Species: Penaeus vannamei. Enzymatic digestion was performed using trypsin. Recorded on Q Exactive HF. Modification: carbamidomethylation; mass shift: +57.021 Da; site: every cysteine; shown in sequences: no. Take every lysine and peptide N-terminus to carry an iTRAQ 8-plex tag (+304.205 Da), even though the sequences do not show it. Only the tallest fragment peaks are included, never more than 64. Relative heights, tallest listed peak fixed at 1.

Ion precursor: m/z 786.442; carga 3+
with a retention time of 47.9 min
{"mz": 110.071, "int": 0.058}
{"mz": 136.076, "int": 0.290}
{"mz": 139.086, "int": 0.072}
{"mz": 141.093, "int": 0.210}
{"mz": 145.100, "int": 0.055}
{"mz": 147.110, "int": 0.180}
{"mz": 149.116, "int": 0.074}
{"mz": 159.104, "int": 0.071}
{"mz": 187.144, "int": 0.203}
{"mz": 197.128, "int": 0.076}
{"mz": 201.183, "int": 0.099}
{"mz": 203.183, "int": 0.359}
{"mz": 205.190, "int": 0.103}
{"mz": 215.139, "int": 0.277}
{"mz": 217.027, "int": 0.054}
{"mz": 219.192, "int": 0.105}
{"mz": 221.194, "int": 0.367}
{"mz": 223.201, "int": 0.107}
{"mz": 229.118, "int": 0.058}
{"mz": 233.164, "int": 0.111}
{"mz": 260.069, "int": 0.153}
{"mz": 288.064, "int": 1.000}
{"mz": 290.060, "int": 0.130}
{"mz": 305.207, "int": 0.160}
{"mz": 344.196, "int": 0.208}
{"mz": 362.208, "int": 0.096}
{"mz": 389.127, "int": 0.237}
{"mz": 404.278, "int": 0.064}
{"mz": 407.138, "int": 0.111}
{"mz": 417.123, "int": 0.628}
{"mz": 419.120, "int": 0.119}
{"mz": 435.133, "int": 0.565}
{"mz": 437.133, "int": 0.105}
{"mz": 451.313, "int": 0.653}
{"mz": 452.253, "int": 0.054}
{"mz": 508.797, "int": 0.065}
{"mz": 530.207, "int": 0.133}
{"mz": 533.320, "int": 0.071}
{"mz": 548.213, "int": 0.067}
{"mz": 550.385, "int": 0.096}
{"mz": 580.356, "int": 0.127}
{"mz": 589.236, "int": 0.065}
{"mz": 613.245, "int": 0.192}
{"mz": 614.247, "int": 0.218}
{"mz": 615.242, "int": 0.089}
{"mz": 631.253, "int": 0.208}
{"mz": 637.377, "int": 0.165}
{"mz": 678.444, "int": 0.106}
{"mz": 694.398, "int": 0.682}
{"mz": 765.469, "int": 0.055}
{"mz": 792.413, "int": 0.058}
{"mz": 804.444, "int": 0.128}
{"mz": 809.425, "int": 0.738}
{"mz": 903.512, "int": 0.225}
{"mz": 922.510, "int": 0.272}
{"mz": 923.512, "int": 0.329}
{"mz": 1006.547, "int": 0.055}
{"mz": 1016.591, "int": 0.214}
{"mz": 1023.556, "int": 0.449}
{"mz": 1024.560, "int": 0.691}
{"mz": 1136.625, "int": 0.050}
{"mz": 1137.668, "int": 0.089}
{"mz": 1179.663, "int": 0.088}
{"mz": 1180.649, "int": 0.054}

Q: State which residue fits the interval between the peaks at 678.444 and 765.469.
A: Spacing 87.025 -> serine (S), residue mass 87.032.

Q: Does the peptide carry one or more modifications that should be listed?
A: No modification to report.

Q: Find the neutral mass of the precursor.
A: With 1.00728 as the proton mass, (m/z − 1.00728) × 3 = 2356.304 Da.

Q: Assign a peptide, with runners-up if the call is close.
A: VEVGDVIYVEANSGAVK (high)

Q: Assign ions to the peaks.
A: Imm-Y 136.076 | b1 404.278 | y1 451.313 | b2 533.320 | y2 550.385 | y4 678.444 | y5 765.469 | b5 804.444 | b6 903.512 | b7 1016.591 | b8 1179.663

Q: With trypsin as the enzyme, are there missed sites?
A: Missed sites: 0.

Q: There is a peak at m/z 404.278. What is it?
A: m/z 404.278 is identified as b1, representing the first residue (V), charge 1+.

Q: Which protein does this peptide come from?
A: RuvB-like helicase (C7M84_013244, A0A3R7LZA0), residues 185 to 201 (shared; other genes: 1).